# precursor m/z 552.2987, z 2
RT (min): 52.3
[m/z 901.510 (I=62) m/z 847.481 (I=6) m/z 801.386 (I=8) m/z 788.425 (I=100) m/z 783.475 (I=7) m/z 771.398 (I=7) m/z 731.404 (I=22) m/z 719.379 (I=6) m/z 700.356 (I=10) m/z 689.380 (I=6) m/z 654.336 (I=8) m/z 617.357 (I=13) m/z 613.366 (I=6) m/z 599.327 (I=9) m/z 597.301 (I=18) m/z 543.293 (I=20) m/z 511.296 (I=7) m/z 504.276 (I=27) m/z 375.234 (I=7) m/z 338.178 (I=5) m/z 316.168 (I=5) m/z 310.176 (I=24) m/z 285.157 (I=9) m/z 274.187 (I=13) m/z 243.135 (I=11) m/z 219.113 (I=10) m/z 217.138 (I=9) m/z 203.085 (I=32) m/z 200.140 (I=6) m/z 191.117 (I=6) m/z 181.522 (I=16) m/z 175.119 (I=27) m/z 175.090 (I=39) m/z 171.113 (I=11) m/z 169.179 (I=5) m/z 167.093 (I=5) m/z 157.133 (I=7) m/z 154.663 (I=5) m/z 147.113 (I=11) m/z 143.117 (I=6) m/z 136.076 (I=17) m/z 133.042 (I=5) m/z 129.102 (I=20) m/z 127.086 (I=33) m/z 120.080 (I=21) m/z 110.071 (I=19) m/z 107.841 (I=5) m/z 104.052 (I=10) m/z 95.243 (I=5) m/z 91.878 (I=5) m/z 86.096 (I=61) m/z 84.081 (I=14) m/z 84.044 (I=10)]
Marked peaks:
  175.119 y1
  274.187 y2
  504.276 y4
  617.357 y5
  731.404 y6
  788.425 y7
  901.510 y8
  203.085 b2
  316.168 b3
  771.398 y7-NH3
  175.090 a2
  543.293 precursor-H2O^2
  143.117 internal-IG-CO
  171.113 internal-IG
  285.157 internal-IGN
  84.044 imm E-H2O
  86.096 imm L/I
  104.052 imm M
Interpretation: AMIGNITEVR, probability 0.99
Chemical formula: C46H82N14O15S
Calculated monoisotopic mass: 1102.5805 Da
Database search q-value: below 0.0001
Protein: guanylate cyclase (TGME49_254370, S8GT16)
Location: 4105-4114
Taxon: Toxoplasma gondii
Residues whose order the peaks leave open: A1-M2, T7-E8

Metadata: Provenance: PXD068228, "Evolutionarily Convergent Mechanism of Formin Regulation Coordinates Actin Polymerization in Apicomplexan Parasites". The sample analysed here came from Toxoplasma gondii ME49. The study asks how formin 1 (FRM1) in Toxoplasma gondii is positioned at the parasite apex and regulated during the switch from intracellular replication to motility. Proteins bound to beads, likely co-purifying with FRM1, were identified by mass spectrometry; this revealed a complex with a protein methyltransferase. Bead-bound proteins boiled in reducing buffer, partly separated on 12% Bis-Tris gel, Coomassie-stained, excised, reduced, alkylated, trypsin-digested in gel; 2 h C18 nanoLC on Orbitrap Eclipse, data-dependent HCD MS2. Sample conditions: strain: ME49; extract: in-gel tryptic digest. The protein sample was treated with trypsin for digestion. Note that the instrument was Orbitrap Eclipse.